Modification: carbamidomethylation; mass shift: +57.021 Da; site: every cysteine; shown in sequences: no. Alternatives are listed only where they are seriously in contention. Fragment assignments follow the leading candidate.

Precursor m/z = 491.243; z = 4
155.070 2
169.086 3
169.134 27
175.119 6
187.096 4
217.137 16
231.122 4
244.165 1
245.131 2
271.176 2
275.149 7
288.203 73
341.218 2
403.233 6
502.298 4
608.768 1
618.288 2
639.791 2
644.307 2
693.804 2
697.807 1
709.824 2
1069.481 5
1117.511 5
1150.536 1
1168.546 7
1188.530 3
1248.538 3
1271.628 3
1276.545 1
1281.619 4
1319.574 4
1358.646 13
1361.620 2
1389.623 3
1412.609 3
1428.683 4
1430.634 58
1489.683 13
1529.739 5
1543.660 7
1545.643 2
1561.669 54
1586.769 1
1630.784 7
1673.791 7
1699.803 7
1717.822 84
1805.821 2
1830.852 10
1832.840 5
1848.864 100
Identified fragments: no assignments
Best candidate: unknown

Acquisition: The analysed material came from Arabidopsis thaliana. Conditions of this sample: strain: Col-0; material: root; treatment: biotin 150 µM, 1 h; extract: streptavidin pull-down of biotinylated proteins. Enzymatic digestion was performed using trypsin. Acquisition instrument: Q Exactive HF. Where isotope peaks gave a fragment's charge, it was converted to its singly charged m/z.